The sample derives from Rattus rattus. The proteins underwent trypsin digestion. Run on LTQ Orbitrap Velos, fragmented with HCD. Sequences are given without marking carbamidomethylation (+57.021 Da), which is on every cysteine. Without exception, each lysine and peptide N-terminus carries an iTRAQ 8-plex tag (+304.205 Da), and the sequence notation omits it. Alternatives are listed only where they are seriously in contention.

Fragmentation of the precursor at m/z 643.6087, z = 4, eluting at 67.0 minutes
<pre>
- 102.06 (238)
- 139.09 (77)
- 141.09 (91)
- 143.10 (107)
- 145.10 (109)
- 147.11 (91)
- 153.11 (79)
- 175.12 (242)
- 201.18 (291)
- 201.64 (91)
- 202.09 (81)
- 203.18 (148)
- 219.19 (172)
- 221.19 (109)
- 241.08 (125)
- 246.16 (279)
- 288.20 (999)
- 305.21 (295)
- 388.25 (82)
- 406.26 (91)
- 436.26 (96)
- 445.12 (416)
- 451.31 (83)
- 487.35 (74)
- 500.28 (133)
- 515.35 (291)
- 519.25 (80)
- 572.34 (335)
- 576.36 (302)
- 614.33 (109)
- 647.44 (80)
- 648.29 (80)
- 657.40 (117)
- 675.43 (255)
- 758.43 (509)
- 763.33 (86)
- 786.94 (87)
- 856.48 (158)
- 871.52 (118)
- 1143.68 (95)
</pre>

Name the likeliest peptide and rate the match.
PLENLEEEGLPKNPDLR
Certainty: very high, 99%
Other candidates: nothing close

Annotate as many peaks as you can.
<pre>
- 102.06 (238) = immonium E
- 139.09 (77) = none
- 141.09 (91) = none
- 143.10 (107) = none
- 145.10 (109) = none
- 147.11 (91) = none
- 153.11 (79) = none
- 175.12 (242) = y(1)
- 201.18 (291) = none
- 201.64 (91) = none
- 202.09 (81) = none
- 203.18 (148) = none
- 219.19 (172) = none
- 221.19 (109) = none
- 241.08 (125) = none
- 246.16 (279) = none
- 288.20 (999) = y(2)
- 305.21 (295) = tag ion
- 388.25 (82) = none
- 406.26 (91) = none
- 436.26 (96) = none
- 445.12 (416) = none
- 451.31 (83) = none
- 487.35 (74) = a(2)
- 500.28 (133) = y(4)
- 515.35 (291) = b(2)
- 519.25 (80) = none
- 572.34 (335) = y(7)++
- 576.36 (302) = none
- 614.33 (109) = y(5)
- 647.44 (80) = none
- 648.29 (80) = none
- 657.40 (117) = y(9)++
- 675.43 (255) = none
- 758.43 (509) = b(4)
- 763.33 (86) = none
- 786.94 (87) = none
- 856.48 (158) = int PKNPD
- 871.52 (118) = b(5)
- 1143.68 (95) = y(7)
</pre>

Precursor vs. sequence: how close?
The error is -4.2 ppm relative to the theoretical m/z of 643.6114.